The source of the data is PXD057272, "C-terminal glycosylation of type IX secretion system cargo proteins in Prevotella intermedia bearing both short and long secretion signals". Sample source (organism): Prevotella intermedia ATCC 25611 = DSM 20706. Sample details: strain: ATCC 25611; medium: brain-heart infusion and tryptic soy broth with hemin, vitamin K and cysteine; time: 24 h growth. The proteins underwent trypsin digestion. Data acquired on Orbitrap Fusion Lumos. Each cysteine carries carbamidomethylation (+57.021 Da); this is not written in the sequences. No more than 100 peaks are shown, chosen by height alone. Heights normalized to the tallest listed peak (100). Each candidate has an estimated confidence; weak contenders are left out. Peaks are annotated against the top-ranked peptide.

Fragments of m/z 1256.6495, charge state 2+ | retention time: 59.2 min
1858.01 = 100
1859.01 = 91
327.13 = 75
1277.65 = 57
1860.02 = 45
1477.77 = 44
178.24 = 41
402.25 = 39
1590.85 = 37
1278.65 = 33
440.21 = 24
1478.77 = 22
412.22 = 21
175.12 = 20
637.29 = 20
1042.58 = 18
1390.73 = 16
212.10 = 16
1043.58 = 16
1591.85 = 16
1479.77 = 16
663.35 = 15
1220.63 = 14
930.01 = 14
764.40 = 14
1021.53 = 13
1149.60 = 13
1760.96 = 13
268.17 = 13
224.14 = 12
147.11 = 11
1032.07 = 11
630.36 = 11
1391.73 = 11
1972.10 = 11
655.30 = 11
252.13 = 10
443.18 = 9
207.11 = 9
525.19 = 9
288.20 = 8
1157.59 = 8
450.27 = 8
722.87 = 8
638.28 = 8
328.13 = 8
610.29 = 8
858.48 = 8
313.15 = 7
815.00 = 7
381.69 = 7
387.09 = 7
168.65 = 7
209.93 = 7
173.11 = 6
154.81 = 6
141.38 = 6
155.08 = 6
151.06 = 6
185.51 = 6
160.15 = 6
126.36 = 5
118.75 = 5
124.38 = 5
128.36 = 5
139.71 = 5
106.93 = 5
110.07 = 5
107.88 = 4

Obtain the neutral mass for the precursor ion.
2511.284 Da, calculated as (m/z − 1.00728) × 2.

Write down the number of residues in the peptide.
23 residues.

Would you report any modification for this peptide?
No.

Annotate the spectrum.
y1 at 175.12, y2 at 288.20, y3 at 402.25, y5 at 630.36, y7 at 858.48, y8 at 1021.53, y9 at 1149.60, y10 at 1220.63, y11 at 1277.65, y12 at 1390.73, y13 at 1477.77, y14 at 1590.85, y16 at 1760.96, y17 at 1858.01, b3 at 313.15, b6 at 655.30, b5-17 at 525.19, b6-18 at 637.29, b6-17 at 638.28, PG internal at 155.08, PN internal at 212.10, LPG internal at 268.17, PND internal at 327.13, PNDL internal at 440.21, PND internal+i at 328.13, y11+i at 1278.65, y12+i at 1391.73, y13+i at 1478.77, y13+2i at 1479.77, y14+i at 1591.85, y17+i at 1859.01, y17+2i at 1860.02

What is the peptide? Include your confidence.
NTPNDLPGLLSLGAQYEVLDNLR
Probability: 98%
Competing matches: none

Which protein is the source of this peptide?
Outer membrane protein beta-barrel domain-containing protein (CLI71_05805, A0A2A6EFG0), residues 357 to 379 (not unique: other genes encoding it, 13).